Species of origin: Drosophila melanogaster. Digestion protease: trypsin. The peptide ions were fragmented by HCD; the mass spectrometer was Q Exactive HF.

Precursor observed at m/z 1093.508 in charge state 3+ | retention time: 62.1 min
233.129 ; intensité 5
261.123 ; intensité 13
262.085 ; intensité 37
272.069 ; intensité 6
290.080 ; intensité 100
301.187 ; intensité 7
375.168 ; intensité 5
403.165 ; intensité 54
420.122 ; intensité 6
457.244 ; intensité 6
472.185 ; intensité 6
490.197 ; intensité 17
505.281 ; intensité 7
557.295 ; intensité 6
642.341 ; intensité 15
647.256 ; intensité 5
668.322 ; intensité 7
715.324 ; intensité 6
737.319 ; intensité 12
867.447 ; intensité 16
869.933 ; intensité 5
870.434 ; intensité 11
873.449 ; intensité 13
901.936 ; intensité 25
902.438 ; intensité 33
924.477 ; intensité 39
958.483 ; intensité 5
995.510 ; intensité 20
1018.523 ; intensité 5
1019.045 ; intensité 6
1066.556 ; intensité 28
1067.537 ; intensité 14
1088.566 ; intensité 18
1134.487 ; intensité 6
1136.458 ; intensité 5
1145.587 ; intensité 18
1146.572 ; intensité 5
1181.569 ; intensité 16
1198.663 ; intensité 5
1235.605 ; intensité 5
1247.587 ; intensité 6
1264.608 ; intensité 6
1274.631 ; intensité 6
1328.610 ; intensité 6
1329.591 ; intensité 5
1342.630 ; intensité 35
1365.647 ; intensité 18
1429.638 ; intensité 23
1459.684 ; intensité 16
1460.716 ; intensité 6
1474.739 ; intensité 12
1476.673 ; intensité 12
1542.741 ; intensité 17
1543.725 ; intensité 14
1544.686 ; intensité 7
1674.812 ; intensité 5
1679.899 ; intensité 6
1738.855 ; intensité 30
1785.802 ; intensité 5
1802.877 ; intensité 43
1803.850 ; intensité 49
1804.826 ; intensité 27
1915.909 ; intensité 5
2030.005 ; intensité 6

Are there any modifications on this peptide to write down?
Yes; carbamidomethylation on C1 and oxidation on M18.

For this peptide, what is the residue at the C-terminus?
Lysine [K].

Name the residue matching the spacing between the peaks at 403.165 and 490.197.
Subtraction gives 87.032, which matches the residue mass of serine (S) (87.032).

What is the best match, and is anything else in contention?
1. C[Carbamidomethyl]ELSSSQQTDINLPYLTM[Oxidation]DAAGPQHMNLK - 99%

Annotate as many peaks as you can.
290.080 (b2), 403.165 (b3), 1802.877 (y16), 924.477 (y8), 262.085 (a2), 1342.630 (y24-H2O²⁺), 902.438 (y16²⁺ 13C), 1738.855 (y16-CH4SO), 1066.556 (y10), 901.936 (y16²⁺), 1429.638 (y13), 995.510 (y9), 1542.741 (y14), 490.197 (b4), 867.447 (y7), 1181.569 (y11), 642.341 (y5), 261.123 (internal-PY), 737.319 (internal-PYLTM[Oxidation]D), 1476.673 (b13), 505.281 (y4), 1328.610 (y12), 1264.608 (y12-CH4SO), 272.069 (b2-H2O), 715.324 (y13²⁺), 2030.005 (y18), 472.185 (b4-H2O), 958.483 (y17²⁺), 1136.458 (b10), 869.933 (y16-CH4SO²⁺), 375.168 (a3), 1915.909 (y17), 1785.802 (y16-NH3), 233.129 (internal-PY-CO), 1235.605 (y22-NH3²⁺)

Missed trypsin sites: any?
No site was missed.

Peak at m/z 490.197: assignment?
m/z 490.197 is labelled b4, which refers to the first 4 residues (CELS), charge 1+.